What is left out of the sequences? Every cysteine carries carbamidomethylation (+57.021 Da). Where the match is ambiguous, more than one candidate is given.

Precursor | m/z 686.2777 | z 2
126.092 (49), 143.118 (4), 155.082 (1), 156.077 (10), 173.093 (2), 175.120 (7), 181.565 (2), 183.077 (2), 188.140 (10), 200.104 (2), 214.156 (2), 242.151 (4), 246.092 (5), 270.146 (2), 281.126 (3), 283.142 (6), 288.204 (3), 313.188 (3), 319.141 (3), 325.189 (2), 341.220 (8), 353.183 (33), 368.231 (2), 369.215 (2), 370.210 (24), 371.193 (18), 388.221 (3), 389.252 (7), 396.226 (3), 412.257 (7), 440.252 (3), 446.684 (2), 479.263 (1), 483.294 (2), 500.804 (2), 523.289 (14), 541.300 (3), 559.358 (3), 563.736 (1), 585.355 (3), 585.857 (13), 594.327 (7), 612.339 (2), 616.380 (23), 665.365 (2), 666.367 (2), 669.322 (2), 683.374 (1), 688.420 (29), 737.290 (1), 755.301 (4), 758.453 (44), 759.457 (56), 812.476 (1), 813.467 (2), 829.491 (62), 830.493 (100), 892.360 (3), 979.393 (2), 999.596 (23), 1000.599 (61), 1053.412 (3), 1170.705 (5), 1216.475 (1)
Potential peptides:
1. MNFSHGSYEYH | 80%
2. something unlisted | 20%
Fragment ions: y1 = 156.077, y2 = 319.141, y6 = 755.301, y7 = 892.360, y7^2 = 446.684, y8 = 979.393, y9^2 = 563.736, b2 = 246.092, b9 = 1053.412, b10 = 1216.475, y6-H2O = 737.290

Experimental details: Organism: Saccharomyces cerevisiae. Conditions of this sample: material: cells; medium: medium lacking leucine and uracil. Digested with trypsin. Mass spectrometer Orbitrap Eclipse, fragmentation HCD.